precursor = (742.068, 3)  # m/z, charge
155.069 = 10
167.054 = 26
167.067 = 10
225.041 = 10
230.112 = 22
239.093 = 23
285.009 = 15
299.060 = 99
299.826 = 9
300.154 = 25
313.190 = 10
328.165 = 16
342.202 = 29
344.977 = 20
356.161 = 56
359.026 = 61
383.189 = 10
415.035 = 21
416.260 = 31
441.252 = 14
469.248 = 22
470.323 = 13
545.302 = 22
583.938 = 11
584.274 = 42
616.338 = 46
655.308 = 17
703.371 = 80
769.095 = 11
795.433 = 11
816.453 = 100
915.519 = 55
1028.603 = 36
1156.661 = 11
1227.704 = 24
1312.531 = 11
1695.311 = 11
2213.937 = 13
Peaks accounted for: 416.260 [y4], 545.302 [y5 +E], 616.338 [y6 +A], 703.371 [y7 +S], 816.453 [y8 +L], 915.519 [y9 +V], 1028.603 [y10 +L], 1156.661 [y11 +Q], 1227.704 [y12 +A], 356.161 [b3 +(pyro)-QML], 469.248 [b4 +L], 584.274 [b5 +D], 655.308 [b6 +A], 328.165 [a3], 441.252 [a4], 230.112 [internal TQ], 300.154 [internal LDA], 342.202 [internal LLD]
Plausible peptides: {"(pyro)-QMLLDALTQAQLVLSAEGLAR": 0.99}
Mods: cyclisation to pyroglutamate on the N-terminus
Chemical formula: C97H166N26O31S
Calculated monoisotopic mass: 2223.1933 Da
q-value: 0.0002
Measured neutral mass: 2223.182 Da

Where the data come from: The sample analysed here came from Nitrospira moscoviensis. Sample details: run type: fraction series; strain: M-1; genome: NZ_CP011801.1; material: cells; medium: NOB mineral salts medium with nitrite; setting: membrane bioreactor, steady state; extract: soluble protein fraction, high pH reversed-phase fractionated; fraction: high pH fraction 2. Digestion: trypsin. Mass spectrometer used: Q Exactive.